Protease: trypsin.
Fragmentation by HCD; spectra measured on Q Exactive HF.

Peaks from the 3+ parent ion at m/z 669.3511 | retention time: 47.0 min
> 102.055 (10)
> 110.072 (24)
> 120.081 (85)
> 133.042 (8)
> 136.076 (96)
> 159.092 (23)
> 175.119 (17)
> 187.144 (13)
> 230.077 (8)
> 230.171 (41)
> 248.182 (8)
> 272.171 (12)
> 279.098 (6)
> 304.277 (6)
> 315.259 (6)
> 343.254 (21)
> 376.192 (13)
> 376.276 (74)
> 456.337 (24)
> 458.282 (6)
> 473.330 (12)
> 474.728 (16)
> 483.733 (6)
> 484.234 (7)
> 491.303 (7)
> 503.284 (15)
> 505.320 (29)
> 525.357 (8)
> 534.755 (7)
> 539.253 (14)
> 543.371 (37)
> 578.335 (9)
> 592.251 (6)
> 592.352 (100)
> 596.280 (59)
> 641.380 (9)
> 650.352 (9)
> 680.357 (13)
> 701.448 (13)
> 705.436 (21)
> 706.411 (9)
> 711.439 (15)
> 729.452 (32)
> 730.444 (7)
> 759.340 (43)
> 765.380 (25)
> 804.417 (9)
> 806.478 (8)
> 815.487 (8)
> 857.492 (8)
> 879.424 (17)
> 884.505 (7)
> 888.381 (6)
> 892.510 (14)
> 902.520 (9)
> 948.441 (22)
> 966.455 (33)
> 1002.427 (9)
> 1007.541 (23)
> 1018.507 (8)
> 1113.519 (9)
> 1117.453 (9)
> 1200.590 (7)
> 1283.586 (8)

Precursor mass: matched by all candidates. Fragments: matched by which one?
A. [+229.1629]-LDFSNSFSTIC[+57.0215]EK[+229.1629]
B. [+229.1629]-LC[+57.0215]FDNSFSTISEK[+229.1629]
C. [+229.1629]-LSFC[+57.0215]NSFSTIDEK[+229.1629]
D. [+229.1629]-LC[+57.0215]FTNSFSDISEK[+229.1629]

B
Per candidate, the matched b and y ions number 5 for A, 12 for B, 3 for C and 7 for D.

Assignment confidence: firm
What each peak is: 102.055 = immonium E, 120.081 = immonium F, 133.042 = immonium C(cam), 230.171 = intact tag, 315.259 = a1, 343.254 = b1, 376.276 = y1, 503.284 = b2, 505.320 = y2, 592.352 = y3, 650.352 = b3, 705.436 = y4, 765.380 = b4, 806.478 = y5, 879.424 = b5, 948.441 = b6-H2O, 966.455 = b6, 1113.519 = b7, 1283.586 = b9-H2O
Further peaks fit a co-eluting peptide: [+229.1629]-LISWYDNEYGYSNR/3 at m/z 670.33, with 175.119 = y1, 376.192 = y3, 456.337 = b2, 543.371 = b3, 596.280 = y5, 729.452 = b4, 759.340 = y6, 888.381 = y7, 892.510 = b5, 1002.427 = y8, 1007.541 = b6, 1117.453 = y9